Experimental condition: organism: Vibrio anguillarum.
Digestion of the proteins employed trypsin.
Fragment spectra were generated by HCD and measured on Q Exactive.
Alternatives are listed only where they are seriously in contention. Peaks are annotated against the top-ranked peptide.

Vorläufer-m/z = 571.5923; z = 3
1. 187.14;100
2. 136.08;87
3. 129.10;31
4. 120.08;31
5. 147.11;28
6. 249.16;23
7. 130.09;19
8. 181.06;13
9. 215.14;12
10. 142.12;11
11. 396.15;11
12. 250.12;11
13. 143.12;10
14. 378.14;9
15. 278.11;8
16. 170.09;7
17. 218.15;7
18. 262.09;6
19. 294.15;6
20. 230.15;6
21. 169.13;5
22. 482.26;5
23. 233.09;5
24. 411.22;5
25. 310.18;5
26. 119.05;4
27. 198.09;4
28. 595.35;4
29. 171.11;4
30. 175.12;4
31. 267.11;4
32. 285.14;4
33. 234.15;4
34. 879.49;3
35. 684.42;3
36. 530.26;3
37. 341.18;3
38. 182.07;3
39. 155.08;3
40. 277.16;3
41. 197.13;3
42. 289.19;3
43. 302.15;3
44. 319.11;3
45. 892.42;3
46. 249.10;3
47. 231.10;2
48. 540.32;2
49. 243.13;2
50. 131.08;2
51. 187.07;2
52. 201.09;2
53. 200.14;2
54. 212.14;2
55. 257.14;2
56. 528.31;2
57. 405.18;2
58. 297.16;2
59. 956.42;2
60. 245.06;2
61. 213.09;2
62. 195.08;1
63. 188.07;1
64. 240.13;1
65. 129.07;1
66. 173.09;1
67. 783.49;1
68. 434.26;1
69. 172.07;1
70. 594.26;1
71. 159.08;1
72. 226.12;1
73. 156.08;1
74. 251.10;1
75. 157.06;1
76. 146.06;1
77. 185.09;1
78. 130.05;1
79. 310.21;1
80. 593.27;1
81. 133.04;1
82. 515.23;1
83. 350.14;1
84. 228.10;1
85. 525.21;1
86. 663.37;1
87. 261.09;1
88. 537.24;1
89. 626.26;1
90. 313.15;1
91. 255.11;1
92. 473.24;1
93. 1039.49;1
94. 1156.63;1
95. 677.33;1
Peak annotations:
| m/z | ion |
|---|---|
| 147.11 | y(1) |
| 294.15 | y(2) |
| 537.24 | y(4) |
| 594.26 | y(5) |
| 956.42 | y(8) |
| 215.14 | b(2) |
| 129.10 | y(1)-18 |
| 130.09 | y(1)-17 |
| 230.15 | y(2)-64 |
| 405.18 | y(3)-18 |
| 473.24 | y(4)-64 |
| 530.26 | y(5)-64 |
| 677.33 | y(6)-64 |
| 892.42 | y(8)-64 |
| 1039.49 | y(9)-64 |
| 197.13 | b(2)-18 |
| 187.14 | a(2) |
| 378.14 | int. EEH-18 |
| 396.15 | int. EEH |
| 515.23 | int. EHFT |
| 120.08 | imm. F |
Proposed peptide: TIEEHFTNFGNQ(deam)M(ox)K, probability 0.40 or TIEEHFTNFGN(deam)QM(ox)K, probability 0.25